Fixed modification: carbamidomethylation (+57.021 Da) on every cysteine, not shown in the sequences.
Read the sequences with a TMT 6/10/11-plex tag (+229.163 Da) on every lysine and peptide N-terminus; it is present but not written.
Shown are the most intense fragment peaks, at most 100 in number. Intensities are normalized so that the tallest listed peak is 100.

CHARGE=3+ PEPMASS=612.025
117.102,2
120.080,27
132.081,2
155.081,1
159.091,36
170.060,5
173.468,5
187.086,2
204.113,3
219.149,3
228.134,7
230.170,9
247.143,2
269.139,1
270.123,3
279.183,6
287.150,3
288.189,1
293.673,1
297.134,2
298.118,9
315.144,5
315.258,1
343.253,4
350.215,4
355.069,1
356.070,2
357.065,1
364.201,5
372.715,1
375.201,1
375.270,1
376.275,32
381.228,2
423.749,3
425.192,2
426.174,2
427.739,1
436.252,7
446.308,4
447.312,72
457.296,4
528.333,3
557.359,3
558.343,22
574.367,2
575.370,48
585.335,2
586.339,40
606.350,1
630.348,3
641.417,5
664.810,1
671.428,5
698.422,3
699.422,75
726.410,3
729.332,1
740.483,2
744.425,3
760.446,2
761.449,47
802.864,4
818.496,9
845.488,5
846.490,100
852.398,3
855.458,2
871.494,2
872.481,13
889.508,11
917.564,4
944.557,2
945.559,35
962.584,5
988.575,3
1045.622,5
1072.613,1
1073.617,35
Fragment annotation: y1 +K 376.275; y2 +A 447.312; y3 +Q 575.370; y3^2+ 288.189; y4 +W 761.449; y4^2+ 381.228; y5 +Q 889.508; y6 +V 988.575; b1 +I 343.253; b2 +N 457.296; b3 +E 586.339; b4 +L 699.422; b5 +F 846.490; b6 +V 945.559; b7 +Q 1073.617; y3-H2O 557.359; y4-NH3 744.425; y4-NH3^2+ 372.715; y5-NH3 872.481; a1 315.258; a3 558.343; a4 671.428; a5 818.496; a6 917.564; a7 1045.622; parent-NH3^3+ 606.350; int FV-CO 219.149; int VQ 228.134; int FV 247.143; int QW-CO 287.150; int QW 315.144; int FVQ 375.201; immonium F 120.080; immonium W 159.091; tag ion 230.170
Interpretation: INELFVQWQAK [almost certain, 99%]
Mods: only the fixed ones
Molecular formula: C81[13C]8H138N18[15N]2O21
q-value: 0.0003
Protein match: serine--tRNA ligase (CTHT_0007410, G0RYP4)
Organism: Chaetomium thermophilum

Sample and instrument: Sample organism: Thermochaetoides thermophila. Sample conditions: strain: CGMCC 3.17990; material: mycelium; medium: CCM medium; time: 3 days growth; temperature: 30, 50 and 55 °C mixed in one TMT set; fraction: 6. Digestion was done with trypsin. How were the spectra acquired? On Q Exactive Plus, using HCD.